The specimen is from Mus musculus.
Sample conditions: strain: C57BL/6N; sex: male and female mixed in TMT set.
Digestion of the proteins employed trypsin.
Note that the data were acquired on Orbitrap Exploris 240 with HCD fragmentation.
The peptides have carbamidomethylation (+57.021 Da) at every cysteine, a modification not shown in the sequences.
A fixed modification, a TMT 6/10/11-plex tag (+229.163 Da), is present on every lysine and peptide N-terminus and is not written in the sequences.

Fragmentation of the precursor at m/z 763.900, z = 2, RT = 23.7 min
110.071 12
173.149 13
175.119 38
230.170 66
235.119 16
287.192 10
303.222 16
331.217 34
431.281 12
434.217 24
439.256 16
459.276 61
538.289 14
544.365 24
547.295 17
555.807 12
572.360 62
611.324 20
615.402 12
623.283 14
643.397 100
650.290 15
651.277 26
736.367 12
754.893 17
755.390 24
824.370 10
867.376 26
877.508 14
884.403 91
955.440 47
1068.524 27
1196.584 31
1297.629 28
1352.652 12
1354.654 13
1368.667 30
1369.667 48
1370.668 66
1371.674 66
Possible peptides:
  TQLAPHSEQMR, very high, 99%
Elemental formula: C61[13C]4H108N19[15N]O20S; Calculated monoisotopic mass: 1525.7874 Da; Share of listed intensity explained: 70%; Bonds covered: 8 of 10; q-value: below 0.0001; Protein match: Apolipoprotein A-I (Apoa1, Q00623); Measured neutral mass: 1525.785 Da
Fragment assignments:
- 110.071: immonium H
- 175.119: y1
- 230.170: tag ion
- 235.119: internal PH
- 303.222: a1
- 331.217: b1
- 431.281: a2
- 434.217: y3
- 439.256: b6^2+
- 459.276: b2
- 538.289: b8-H2O^2+
- 544.365: a3
- 547.295: b8^2+
- 572.360: b3
- 611.324: b9^2+
- 615.402: a4
- 643.397: b4
- 650.290: y5
- 754.893: precursor-H2O^2+
- 755.390: precursor-NH3^2+
- 867.376: y7-NH3
- 877.508: b6
- 884.403: y7
- 955.440: y8
- 1068.524: y9
- 1196.584: y10